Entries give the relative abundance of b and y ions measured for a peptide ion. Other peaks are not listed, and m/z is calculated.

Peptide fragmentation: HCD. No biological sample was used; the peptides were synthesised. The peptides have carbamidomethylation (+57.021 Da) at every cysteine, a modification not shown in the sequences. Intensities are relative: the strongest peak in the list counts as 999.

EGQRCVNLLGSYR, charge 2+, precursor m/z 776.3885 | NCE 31
175.119	270 (y1)
338.182	60 (y2)
422.690	80 (b7^2)
425.214	60 (y3)
471.231	100 (b4)
479.232	30 (b8^2)
482.236	200 (y4)
595.320	130 (y5)
683.356	20 (y11^2)
708.404	60 (y6)
711.867	999 (y12^2)
730.330	50 (b6)
822.447	250 (y7)
844.373	50 (b7)
921.515	120 (y8)
957.457	90 (b8)
1070.541	130 (b9)
1081.546	200 (y9)
1127.563	60 (b10)
1214.595	60 (b11)
1377.658	70 (b12)

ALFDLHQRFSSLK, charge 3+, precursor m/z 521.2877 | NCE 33
147.113	100 (y1)
185.128	140 (b2)
260.197	40 (y2)
347.229	30 (y3)
433.248	30 (y7^2)
434.261	20 (y4)
501.778	160 (y8^2)
558.320	350 (y9^2)
581.329	20 (y5)
615.833	340 (y10^2)
689.367	999 (y11^2)
737.430	40 (y6)
745.909	70 (y12^2)
865.489	70 (y7)
1002.548	30 (y8)

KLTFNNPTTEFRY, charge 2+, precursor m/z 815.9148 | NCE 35
182.081	57 (y1)
242.186	300 (b2)
338.182	128 (y2)
343.234	157 (b3)
457.224	57 (y7^2)
485.251	542 (y3)
490.302	86 (b4)
604.345	71 (b5)
614.293	114 (y4)
715.341	157 (y5)
718.388	86 (b6)
725.378	43 (b12^2)
913.441	999 (y7)
1027.484	243 (y8)
1141.527	285 (y9)
1146.579	14 (b10)
1288.596	171 (y10)
1389.643	157 (y11)
1502.727	14 (y12)

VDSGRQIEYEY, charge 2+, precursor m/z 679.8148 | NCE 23
182.081	434 (y1)
215.103	152 (b2)
302.135	33 (b3)
311.124	250 (y2)
378.704	11 (b7^2)
443.225	141 (b8^2)
474.187	261 (y3)
515.257	33 (b5)
524.757	337 (b9^2)
572.767	54 (y9^2)
589.278	901 (b10^2)
603.230	87 (y4)
643.316	65 (b6)
716.314	11 (y5)
756.400	413 (b7)
885.442	999 (b8)
1048.506	836 (b9)
1057.495	33 (y8)
1144.527	130 (y9)
1177.548	521 (b10)
1259.554	54 (y10)

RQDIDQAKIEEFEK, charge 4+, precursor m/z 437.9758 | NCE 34
147.113	220 (y1)
200.601	30 (b3^2)
276.155	80 (y2)
285.167	200 (b2)
400.194	999 (b3)
423.224	100 (y3)
461.748	50 (y7^2)
497.266	40 (y8^2)
513.278	110 (b4)
561.295	20 (y9^2)
618.809	50 (y10^2)
628.305	90 (b5)
681.309	110 (y5)
794.393	180 (y6)
922.488	60 (y7)
993.525	40 (y8)